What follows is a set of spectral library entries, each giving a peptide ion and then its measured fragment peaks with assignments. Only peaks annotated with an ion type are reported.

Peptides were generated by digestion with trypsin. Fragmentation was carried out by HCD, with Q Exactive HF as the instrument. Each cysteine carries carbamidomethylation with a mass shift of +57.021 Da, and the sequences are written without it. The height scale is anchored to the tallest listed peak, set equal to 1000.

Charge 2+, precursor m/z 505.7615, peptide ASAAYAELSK
115.087,160 (internal-AA-CO)
129.103,276 (y1-H2O)
130.087,120 (y1-NH3)
131.082,472 (a2)
136.076,327 (imm(Y))
141.067,196 (b2-H2O)
143.082,65 (internal-AA)
147.114,260 (y1)
159.077,725 (b2)
183.113,66 (internal-LS-H2O)
201.087,129 (internal-AE)
201.124,69 (internal-LS)
207.113,173 (internal-AY-CO)
212.103,920 (b3-H2O)
216.134,102 (y2-H2O)
230.114,276 (b3)
234.145,465 (y2)
235.110,206 (internal-AY)
301.152,95 (b4)
306.146,187 (internal-AAY)
314.171,90 (internal-AEL)
347.230,392 (y3)
355.693,74 (y6²⁺)
364.152,240 (internal-YAE)
435.188,152 (internal-AYAE)
446.200,54 (b5-H2O)
458.263,86 (y4-H2O)
476.273,248 (y4)
547.310,653 (y5)
710.372,1000 (y6)
781.409,805 (y7)
852.447,474 (y8)
939.481,140 (y9)
P(correct): 99%

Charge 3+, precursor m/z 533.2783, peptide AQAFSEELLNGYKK
120.081,1000 (imm(F))
129.103,807 (y1-H2O)
130.086,369 (y1-NH3)
136.076,706 (imm(Y))
147.114,529 (y1)
183.077,575 (b2-NH3)
200.103,787 (b2)
271.142,208 (b3)
275.209,187 (y2)
346.127,219 (internal-SEE)
495.291,197 (y4)
590.812,173 (y10²⁺)
592.308,150 (y5-NH3)
609.336,537 (y5)
722.421,586 (y6)
835.508,415 (y7)
964.546,332 (y8)
1093.580,270 (y9)
1180.622,507 (y10)
P(correct): 99%